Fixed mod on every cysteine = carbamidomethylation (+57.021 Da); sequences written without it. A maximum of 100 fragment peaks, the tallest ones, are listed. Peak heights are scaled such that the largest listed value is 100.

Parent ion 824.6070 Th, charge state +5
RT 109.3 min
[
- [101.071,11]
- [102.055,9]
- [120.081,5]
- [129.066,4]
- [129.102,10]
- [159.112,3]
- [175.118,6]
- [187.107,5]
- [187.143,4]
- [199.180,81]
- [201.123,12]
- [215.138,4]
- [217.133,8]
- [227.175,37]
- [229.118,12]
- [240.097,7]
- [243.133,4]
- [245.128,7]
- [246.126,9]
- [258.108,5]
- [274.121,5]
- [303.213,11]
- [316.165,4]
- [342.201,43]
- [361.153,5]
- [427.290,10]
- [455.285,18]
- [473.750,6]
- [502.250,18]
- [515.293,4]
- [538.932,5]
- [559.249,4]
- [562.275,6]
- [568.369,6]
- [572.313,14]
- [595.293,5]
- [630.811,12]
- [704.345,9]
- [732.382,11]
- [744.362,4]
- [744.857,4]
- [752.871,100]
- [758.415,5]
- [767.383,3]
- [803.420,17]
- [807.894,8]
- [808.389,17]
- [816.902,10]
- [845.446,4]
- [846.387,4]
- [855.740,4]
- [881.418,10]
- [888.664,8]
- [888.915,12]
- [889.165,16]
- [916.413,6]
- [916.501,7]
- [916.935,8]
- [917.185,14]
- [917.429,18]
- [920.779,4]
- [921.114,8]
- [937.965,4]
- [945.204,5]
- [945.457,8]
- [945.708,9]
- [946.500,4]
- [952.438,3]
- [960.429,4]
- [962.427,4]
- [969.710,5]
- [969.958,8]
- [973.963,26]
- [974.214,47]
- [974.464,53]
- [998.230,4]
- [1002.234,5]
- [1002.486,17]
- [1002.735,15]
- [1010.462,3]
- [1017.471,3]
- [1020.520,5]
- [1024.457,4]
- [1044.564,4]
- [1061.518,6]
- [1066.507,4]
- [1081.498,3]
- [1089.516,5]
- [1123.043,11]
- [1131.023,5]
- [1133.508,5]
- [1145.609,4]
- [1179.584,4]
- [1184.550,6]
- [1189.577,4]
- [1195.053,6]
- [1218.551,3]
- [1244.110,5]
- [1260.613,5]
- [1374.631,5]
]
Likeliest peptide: ILDILGETCKSEPVKEESSELEQPFAQDTSSVGPDRK (confidence 0.99)
Calculated monoisotopic mass: 4118.0001 Da; Bond coverage: 22 of 36; Neutral mass: 4117.999 Da; Order not fixed by the main ion series: G6-E12, P13-K15, S31-V32, P34-D35, R36-K37
Identified fragments: 303.213 = y2, 515.293 = y4, 572.313 = y5, 758.415 = y7, 845.446 = y8, 946.500 = y9, 473.750 = y9^2+, 1061.518 = y10, 1189.577 = y11, 595.293 = y11^2+, 1260.613 = y12, 630.811 = y12^2+, 704.345 = y13^2+, 752.871 = y14^2+, 502.250 = y14^3+, 816.902 = y15^2+, 881.418 = y16^2+, 937.965 = y17^2+, 1002.486 = y18^2+, 1089.516 = y20^2+, 1218.551 = y22^2+, 920.779 = y25^3+, 1184.550 = y32^3+, 227.175 = b2, 342.201 = b3, 455.285 = b4, 568.369 = b5, 1123.043 = b20^2+, 1179.584 = b21^2+, 1244.110 = b22^2+, 129.102 = y1-18, 744.362 = y14-17^2+, 807.894 = y15-18^2+, 808.389 = y15-17^2+, 199.180 = a2, 427.290 = a4, 159.112 = int. SV-28, 187.107 = int. SV, 201.123 = int. LD-28, 215.138 = int. EL-28, 217.133 = int. PF-28, 229.118 = int. LD, 240.097 = int. EQ-18, 243.133 = int. EL, 245.128 = int. PF, 258.108 = int. EQ, 316.165 = int. PFA, 559.249 = int. PFAQD, 101.071 = immonium Q, 102.055 = immonium E, 120.081 = immonium F, 744.857 = y14-17^2+ isotope, 921.114 = y25^3+ isotope

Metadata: Sample organism: Homo sapiens. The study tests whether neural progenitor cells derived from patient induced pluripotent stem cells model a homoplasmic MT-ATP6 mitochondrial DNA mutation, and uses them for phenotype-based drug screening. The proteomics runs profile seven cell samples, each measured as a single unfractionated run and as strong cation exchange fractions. Sample conditions: method: strong cation exchange fractionation; extract: strong cation exchange peptide fraction; fraction: SCX fraction 5. Enzyme: trypsin. Fragmented by HCD.